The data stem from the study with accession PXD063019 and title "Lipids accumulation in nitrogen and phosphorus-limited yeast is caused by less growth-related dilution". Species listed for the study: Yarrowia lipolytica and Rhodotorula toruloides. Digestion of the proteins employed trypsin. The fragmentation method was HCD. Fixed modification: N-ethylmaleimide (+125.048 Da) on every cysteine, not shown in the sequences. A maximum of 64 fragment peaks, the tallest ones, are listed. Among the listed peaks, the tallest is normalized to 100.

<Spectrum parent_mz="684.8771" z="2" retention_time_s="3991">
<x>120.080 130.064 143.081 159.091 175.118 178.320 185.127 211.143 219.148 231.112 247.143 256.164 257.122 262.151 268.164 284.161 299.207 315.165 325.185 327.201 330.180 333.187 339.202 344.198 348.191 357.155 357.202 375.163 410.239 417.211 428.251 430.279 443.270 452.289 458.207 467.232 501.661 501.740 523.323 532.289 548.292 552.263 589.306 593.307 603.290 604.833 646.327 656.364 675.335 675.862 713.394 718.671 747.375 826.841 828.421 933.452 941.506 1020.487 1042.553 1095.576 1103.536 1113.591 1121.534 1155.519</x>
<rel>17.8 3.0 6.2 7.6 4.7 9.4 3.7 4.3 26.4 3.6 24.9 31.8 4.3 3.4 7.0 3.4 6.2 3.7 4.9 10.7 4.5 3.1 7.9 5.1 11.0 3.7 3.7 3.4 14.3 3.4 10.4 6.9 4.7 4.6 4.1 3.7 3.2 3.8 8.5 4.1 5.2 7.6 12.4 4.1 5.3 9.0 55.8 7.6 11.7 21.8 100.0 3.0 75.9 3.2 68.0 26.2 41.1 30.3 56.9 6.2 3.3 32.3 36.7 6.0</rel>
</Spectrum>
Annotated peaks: 143.081: b2, 175.118: y1, 185.127: int AL, 256.164: b3, 299.207: a4, 327.201: b4, 348.191: y7-H2O^2+, 357.202: y7^2+, 410.239: b5-H2O, 428.251: b5, 430.279: y4, 523.323: b6-H2O, 548.292: y11-H2O^2+, 604.833: y12-H2O^2+, 656.364: b7, 675.862: p-H2O^2+, 713.394: y7, 828.421: y8, 941.506: y9, 1042.553: y10, 1095.576: y11-H2O, 1113.591: y11
Potential peptides:
- AALATLDPADLAAR, probability 0.99
Chemical formula: C59H101N17O20
Intensity explained: 50%
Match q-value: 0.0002
Observed mass: 1367.740 Da
Residues whose order the peaks leave open: P8-D10, L11-A13
Apparently also in the isolation window: VFTSWTGGGAAASR, 2+, precursor 684.34. Ions: 247.143: b2, 262.151: y2, 333.187: y3, 589.306: y7, 646.327: y8, 747.375: y9, 933.452: y10, 1020.487: y11, 1121.534: y12